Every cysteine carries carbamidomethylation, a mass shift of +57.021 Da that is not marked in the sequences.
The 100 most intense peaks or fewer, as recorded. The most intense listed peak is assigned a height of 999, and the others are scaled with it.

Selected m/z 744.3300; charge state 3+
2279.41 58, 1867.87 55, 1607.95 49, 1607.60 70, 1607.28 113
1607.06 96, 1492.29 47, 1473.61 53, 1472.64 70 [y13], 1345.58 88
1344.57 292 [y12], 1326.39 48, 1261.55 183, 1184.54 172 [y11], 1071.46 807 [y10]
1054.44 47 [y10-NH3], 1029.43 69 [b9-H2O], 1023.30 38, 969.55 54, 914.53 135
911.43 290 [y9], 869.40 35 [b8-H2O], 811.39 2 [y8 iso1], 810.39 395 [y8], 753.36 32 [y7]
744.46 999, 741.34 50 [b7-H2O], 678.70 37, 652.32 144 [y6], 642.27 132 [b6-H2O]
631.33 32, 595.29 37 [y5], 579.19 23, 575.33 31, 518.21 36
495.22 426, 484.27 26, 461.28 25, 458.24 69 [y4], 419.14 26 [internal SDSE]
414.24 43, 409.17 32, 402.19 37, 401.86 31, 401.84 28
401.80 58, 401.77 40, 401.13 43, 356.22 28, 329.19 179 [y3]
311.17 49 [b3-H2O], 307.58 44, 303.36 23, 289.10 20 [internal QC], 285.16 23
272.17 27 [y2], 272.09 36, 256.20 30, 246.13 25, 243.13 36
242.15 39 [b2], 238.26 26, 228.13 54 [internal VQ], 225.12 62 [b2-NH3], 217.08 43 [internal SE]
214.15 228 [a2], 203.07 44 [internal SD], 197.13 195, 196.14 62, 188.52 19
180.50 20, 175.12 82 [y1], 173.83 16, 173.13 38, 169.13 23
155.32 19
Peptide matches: {"QISDSEVQCICTGTGHEGPR": "near certain, 99%"}
PTMs: only the fixed ones
Monoisotopic mass: 2229.9743 Da
Intensity explained: 49%
Bond coverage: 14 of 19
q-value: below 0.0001
Precursor neutral mass: 2229.968 Da

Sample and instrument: The sample was obtained from Schistosoma mansoni. Sample details: material: esophageal fragment of adult worm; time: adult, 45 days after mouse infection. Protein cleavage by trypsin. Instrument: Q Exactive HF.